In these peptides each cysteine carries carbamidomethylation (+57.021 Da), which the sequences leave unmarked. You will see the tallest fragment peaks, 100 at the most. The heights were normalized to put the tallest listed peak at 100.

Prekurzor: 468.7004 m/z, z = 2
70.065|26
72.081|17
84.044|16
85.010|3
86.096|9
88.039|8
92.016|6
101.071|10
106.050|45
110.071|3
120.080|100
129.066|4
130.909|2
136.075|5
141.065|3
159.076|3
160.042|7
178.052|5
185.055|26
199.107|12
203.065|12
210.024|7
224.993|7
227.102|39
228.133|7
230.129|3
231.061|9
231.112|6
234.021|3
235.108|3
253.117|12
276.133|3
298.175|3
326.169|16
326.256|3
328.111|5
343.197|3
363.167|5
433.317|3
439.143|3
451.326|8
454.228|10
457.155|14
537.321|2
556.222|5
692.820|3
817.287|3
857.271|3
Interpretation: DDPEVQFS
Confidence in the match: 0.99
Modified residues: none
Precursor mass error: -1.1 ppm
Intensity explained: 74%
Measured neutral mass: 935.386 Da
Order not shown by the fragments: none
Peak labels: y1 = 106.050, y2 = 253.117, b2 = 231.061, b3 = 328.111, b4 = 457.155, b5 = 556.222, y2-H2O = 235.108, y3-H2O = 363.167, b4-H2O = 439.143, a1 = 88.039, a2 = 203.065, internal PE-CO = 199.107, internal PE = 227.102, internal VQ = 228.133, internal QF = 276.133, internal PEV = 326.169, internal PEVQ = 454.228, Imm-P = 70.065, Imm-V = 72.081, Imm-E-H2O = 84.044, Imm-Q = 101.071, Imm-F = 120.080

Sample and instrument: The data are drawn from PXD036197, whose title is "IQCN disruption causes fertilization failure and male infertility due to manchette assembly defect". The origin of the sample is Mus musculus. The enzyme used for digestion was trypsin. Mass spectrometer: Q Exactive HF. Note that fragments of known charge are reported as if singly charged.